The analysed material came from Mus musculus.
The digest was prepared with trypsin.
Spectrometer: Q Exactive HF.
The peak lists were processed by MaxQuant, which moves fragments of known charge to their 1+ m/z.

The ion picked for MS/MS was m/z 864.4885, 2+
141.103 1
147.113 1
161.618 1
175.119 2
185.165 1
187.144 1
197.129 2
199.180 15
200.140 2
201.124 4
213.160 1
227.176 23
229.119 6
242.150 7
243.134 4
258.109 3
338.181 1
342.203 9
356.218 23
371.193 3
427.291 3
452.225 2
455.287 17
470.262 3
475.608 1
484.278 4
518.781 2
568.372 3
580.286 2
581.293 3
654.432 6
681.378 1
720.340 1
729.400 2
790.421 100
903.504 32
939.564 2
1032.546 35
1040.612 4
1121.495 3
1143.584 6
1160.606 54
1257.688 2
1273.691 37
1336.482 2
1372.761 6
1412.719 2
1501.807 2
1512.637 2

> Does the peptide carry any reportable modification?
Negative.

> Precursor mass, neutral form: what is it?
M = (m/z − 1.00728) × 2 = 1726.962 Da.

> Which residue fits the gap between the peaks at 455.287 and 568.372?
Gap: 113.085 | Match: leucine or isoleucine (L/I) | Residue mass: 113.084

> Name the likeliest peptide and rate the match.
{"ILEVLQELPIQNYR": "firm, 99%"}

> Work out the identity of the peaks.
y1: 175.12
internal VL-CO: 185.17
a2: 199.18
internal EV-CO: 201.12
internal VL: 213.16
b2: 227.18
internal EV: 229.12
internal LQ: 242.15
internal LE: 243.13
internal QE: 258.11
y2: 338.18
internal LEV: 342.20
b3: 356.22
internal LQE: 371.19
a4: 427.29
y3: 452.23
b4: 455.29
internal EVLQ: 470.26
internal LQEL: 484.28
b5: 568.37
y4: 580.29
y6: 790.42
y7: 903.50
y8: 1032.55
y9-NH3: 1143.58
y9: 1160.61
y10: 1273.69
y11: 1372.76
y12: 1501.81

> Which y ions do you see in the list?
y1, y2, y3, y4, y6, y7, y8, y9, y10, y11 and y12.